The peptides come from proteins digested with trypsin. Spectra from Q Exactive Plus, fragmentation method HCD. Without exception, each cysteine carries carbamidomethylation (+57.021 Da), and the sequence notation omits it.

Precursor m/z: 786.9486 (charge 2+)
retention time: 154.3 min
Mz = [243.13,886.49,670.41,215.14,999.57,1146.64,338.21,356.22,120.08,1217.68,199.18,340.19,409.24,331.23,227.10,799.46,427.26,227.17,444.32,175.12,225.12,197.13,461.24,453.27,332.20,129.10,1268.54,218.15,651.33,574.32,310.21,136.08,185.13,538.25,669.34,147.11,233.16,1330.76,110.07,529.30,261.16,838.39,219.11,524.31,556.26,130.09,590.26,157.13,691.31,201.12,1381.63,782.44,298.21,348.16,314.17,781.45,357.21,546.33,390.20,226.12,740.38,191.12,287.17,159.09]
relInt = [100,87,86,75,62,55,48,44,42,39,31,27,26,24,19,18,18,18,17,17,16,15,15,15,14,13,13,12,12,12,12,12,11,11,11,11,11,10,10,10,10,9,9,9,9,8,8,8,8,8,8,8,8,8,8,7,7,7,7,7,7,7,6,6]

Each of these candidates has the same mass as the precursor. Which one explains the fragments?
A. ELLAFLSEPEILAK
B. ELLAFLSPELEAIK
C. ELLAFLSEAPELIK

ELLAFLSEPEILAK, choice A. Matched b and y fragment ions: 15 for A, 12 for B and 12 for C.

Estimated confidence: 99%
Labelled peaks: 120.08 is immonium F, 129.10 is y1-H2O, 130.09 is y1-NH3, 147.11 is y1, 157.13 is int(LA-CO), 185.13 is int(LA), 191.12 is int(AF-CO), 199.18 is int(LL-CO), 201.12 is y2-NH3, 215.14 is a2, 218.15 is y2, 219.11 is int(AF), 225.12 is b2-H2O, 227.10 is int(EP), 227.17 is int(LL), 233.16 is int(FL-CO), 243.13 is b2, 261.16 is int(FL), 298.21 is int(LLA), 331.23 is y3, 332.20 is int(LAF), 338.21 is b3-H2O, 340.19 is int(PEI), 356.22 is b3, 409.24 is b4-H2O, 427.26 is b4, 444.32 is y4, 453.27 is int(PEIL), 524.31 is int(PEILA), 546.33 is a5, 574.32 is b5, 670.41 is y6, 781.45 is y7-H2O, 799.46 is y7, 886.49 is y8, 999.57 is y9, 1146.64 is y10, 1217.68 is y11, 1330.76 is y12